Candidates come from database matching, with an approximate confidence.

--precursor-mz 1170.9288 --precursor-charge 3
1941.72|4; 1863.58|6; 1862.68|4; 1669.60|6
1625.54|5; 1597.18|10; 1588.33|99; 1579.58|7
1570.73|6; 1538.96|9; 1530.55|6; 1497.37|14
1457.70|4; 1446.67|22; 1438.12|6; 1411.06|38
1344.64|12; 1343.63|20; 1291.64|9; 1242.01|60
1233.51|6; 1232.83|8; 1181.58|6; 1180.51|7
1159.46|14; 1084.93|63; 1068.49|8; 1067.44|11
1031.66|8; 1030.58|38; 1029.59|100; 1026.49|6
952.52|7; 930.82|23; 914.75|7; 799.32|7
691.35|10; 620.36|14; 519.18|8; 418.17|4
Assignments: -
Possible identities: none found
Observed mass: 3509.765 Da

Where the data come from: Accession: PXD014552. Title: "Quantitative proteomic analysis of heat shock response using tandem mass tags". The biological material was derived from Saccharomyces cerevisiae. Yeast proteome changes during the heat shock response were quantified with TMT 2-plex labelling to assess the precision of peptide-level quantitation using multinotch MS3. Each labelled mix combines two conditions, was fractionated by basic-pH reversed-phase chromatography, and was analysed as a series of fractions; three such experiments were run. Recorded for this sample: run type: fraction series; method: TMT 2-plex, multinotch SPS-MS3, Orbitrap Fusion; fraction: super-fraction 10. Expect fragment mass errors of up to 0.5 m/z.